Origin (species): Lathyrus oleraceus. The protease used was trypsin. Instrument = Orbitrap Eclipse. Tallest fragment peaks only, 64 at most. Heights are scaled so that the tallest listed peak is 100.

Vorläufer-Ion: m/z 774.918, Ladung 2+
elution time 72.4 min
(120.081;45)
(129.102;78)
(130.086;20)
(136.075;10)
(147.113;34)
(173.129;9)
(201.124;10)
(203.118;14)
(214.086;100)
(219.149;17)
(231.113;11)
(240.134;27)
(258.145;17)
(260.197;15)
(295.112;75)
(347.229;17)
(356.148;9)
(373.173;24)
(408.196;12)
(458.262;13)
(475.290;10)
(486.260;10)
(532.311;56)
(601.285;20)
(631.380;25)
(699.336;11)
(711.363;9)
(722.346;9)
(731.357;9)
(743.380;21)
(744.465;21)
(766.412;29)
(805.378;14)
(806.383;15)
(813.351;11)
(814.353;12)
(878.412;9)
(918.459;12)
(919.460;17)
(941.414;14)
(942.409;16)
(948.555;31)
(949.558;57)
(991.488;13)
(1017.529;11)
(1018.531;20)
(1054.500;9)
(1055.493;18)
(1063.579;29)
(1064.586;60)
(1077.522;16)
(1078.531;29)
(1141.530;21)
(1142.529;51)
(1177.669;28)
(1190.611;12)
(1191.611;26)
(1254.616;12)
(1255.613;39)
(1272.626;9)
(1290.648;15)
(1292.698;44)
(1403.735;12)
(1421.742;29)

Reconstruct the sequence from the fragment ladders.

Since the precursor at m/z 774.918 has charge 2+, its neutral mass is 1547.821 Da.

y ions read from the C-terminal end; the starting point is water plus a proton (19.018):
y1 147.113: +128.095 = K
y2 260.197: +113.084 = L/I
y3 347.229: +87.032 = S
y 475.290: +128.061 = a gap that may be Q, or A + G (this step gives no order)
y 532.311: +57.021 = G
y 631.380: +99.069 = V
y 744.465: +113.085 = L/I
y 948.555: +204.090 = a gap that may be F + G (this step gives no order)
y 1063.579: +115.024 = D
From the end of the y ladder to the whole peptide (MH+): 485.25 = an unassigned stretch

b fragments, read from the N-terminus, starting with one proton (1.007):
b2 258.145: +257.138 = a gap that may be E + K, or R + T (this step gives no order)
b3 373.173: +115.028 = D
b4 486.260: +113.087 = L/I
b5 601.285: +115.025 = D
b7 805.378: +204.093 = a gap that may be F + G (this step gives no order)
b8 918.459: +113.081 = L/I
b9 1017.529: +99.070 = V

These singly charged ions give only part of the sequence: [257.138]DLD[204.093]LVG[128.061]SLK. L stands for leucine or isoleucine, which have the same mass.

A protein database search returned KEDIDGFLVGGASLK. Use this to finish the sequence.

KE weighs 257.138, for the gap of 257.138.
GF weighs 204.090, for the gap of 204.093.
GA weighs 128.059, for the gap of 128.061.
Calculated mass 1547.820 Da; observed 1547.821 Da.

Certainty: high, 99%
Fragment matches: 120.08 imm(F); 129.10 y1-H2O; 130.09 y1-NH3; 147.11 y1; 240.13 b2-H2O; 258.15 b2; 260.20 y2; 347.23 y3; 356.15 b3-NH3; 373.17 b3; 458.26 y5-NH3; 475.29 y5; 486.26 b4; 532.31 y6; 601.29 b5; 631.38 y7; 744.47 y8; 766.41 precursor-NH3++; 805.38 b7; 918.46 b8; 948.56 y10; 1017.53 b9; 1063.58 y11; 1272.63 b13-NH3